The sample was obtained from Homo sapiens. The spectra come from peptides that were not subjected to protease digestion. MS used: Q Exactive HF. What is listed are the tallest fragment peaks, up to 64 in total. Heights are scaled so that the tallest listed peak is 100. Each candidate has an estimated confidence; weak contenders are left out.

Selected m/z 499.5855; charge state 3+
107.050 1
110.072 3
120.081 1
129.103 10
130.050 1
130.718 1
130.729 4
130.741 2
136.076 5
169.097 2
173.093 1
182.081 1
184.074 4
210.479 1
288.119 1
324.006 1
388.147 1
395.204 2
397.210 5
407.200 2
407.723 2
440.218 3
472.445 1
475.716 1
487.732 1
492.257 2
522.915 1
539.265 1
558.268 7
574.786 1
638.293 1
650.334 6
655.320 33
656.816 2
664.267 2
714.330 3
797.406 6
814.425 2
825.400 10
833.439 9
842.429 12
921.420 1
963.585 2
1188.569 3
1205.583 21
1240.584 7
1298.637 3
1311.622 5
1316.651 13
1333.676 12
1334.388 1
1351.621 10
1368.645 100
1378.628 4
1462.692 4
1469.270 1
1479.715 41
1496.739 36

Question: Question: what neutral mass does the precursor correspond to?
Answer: The neutral mass is 1495.735 Da, from (m/z − 1.00728) × 3.

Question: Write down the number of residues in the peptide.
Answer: Number of residues: 12.

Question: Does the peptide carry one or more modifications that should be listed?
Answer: None to report.

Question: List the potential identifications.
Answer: KGAYREHPYGRY
Confidence in the match: 99%

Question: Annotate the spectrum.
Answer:
imm(H) 110.072
imm(Y) 136.076
b2-NH3 169.097
y1 182.081
y3 395.204
y8++ 539.265
y4 558.268
y5-NH3 638.293
y5 655.320
b7-NH3 825.400
b7 842.429
y7 921.420
y9 1240.584
b11-NH3 1298.637
y10 1311.622
y11-NH3 1351.621
y11 1368.645
parent 1496.739

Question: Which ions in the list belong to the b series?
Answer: b7.

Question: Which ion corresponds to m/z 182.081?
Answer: The identity of the m/z 182.081 peak is y1: the last residue (Y), charge 1+.

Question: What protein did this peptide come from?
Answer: KH domain-containing, RNA-binding, signal transduction-associated protein 1 (KHDRBS1, Q07666), residues 432 to 443.